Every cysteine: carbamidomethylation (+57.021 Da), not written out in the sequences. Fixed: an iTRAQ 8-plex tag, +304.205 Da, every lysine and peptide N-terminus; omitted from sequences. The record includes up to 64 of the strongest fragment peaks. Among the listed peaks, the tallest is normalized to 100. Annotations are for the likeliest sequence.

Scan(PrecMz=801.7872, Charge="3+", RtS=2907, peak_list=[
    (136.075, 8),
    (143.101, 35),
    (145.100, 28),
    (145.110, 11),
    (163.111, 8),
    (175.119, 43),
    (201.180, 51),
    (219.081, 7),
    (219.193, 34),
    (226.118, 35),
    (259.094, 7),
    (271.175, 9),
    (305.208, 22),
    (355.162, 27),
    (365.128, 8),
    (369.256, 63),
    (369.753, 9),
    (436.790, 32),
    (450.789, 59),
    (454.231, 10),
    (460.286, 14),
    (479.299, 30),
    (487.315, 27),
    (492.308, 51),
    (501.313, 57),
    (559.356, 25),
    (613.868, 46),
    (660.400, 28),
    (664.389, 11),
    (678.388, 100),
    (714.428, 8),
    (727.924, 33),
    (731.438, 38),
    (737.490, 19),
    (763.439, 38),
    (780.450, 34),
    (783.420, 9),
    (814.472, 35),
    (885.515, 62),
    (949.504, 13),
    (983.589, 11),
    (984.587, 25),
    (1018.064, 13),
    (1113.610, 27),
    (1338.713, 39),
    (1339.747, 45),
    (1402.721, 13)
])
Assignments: 175.119 = y1 +R, 460.286 = y4 +TAL, 559.356 = y5 +V, 660.400 = y6 +T, 731.438 = y7 +A, 949.504 = y9 +AM[Oxidation], 1402.721 = y13, 369.256 = b1^2 +K, 450.789 = b2^2 +Y, 501.313 = b3^2 +T, 613.868 = b5^2 +PQ, 678.388 = b6^2 +E, 727.924 = b7^2 +V, 763.439 = b8^2 +A, 271.175 = y2-NH3, 814.472 = y8-CH4SO, 885.515 = y9-CH4SO, 984.587 = b3-NH3, 492.308 = b3-H2O^2, 780.450 = parent-CH4SO^3, 226.118 = int PQ, 355.162 = int PQE, 454.231 = int PQEV, 136.075 = Imm-Y, 305.208 = cleaved tag
Peptide call: KYTPQEVAM[Oxidation]ATVTALR
Certainty: 0.99
Alternative assignments: none in contention
Modifications: oxidation on M9 | Molecular formula: C92[13C]14H179N27[15N]2O31S | Theoretical neutral mass: 2402.3453 Da | Precursor error: -2.3 ppm | Backbone bonds with an ion: 12 of 15 | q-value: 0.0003 | Taxon: Ctenopharyngodon idella

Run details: The digestion used trypsin. MS used: Q Exactive.